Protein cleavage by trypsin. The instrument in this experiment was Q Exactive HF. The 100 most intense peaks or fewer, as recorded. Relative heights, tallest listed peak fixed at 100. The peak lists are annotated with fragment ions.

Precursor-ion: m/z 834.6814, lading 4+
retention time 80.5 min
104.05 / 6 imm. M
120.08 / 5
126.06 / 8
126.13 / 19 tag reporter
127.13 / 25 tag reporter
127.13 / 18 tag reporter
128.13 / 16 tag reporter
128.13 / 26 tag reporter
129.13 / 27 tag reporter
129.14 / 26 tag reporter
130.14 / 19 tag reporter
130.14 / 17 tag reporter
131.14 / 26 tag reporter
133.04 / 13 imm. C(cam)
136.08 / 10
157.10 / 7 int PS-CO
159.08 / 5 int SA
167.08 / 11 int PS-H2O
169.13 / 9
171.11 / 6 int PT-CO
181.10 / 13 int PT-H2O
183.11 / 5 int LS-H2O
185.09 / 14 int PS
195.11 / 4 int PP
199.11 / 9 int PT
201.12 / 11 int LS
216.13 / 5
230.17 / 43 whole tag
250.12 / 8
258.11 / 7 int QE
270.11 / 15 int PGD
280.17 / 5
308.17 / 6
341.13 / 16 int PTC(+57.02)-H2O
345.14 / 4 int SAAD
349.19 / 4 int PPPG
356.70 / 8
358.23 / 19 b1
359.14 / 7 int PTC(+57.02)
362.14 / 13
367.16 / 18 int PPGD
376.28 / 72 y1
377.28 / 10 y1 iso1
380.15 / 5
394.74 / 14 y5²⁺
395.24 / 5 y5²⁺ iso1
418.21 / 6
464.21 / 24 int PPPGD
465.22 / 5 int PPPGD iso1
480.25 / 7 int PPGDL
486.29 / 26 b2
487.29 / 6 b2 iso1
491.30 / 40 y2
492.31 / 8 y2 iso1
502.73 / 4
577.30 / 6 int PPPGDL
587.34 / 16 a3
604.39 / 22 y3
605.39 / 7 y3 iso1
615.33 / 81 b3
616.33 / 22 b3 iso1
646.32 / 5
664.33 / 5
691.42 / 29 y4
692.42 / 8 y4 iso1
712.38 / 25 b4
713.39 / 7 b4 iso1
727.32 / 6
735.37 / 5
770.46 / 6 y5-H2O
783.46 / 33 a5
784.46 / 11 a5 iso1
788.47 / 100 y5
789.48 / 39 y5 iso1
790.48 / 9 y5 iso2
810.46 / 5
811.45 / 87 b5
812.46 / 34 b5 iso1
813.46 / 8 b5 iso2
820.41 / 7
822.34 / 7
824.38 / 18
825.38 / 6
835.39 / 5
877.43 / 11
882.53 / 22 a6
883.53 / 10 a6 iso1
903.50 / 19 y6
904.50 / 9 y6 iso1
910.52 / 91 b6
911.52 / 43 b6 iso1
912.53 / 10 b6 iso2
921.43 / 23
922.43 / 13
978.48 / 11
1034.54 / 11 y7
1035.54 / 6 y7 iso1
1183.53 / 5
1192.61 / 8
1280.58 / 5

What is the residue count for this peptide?
The peptide has 27 residues.

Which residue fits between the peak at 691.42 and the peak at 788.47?
Here the gap is 97.05, a match for proline (P) with its residue mass of 97.05.

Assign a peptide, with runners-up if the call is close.
1. (+229.16)-QQEPVVPTC(+57.02)PPPGDLSAADLMDPSLDK(+229.16), confident, 99%

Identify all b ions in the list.
b1, b2, b3, b4, b5 and b6.

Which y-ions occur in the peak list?
y1, y2, y3, y4, y5, y6 and y7.

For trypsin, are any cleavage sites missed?
None were missed.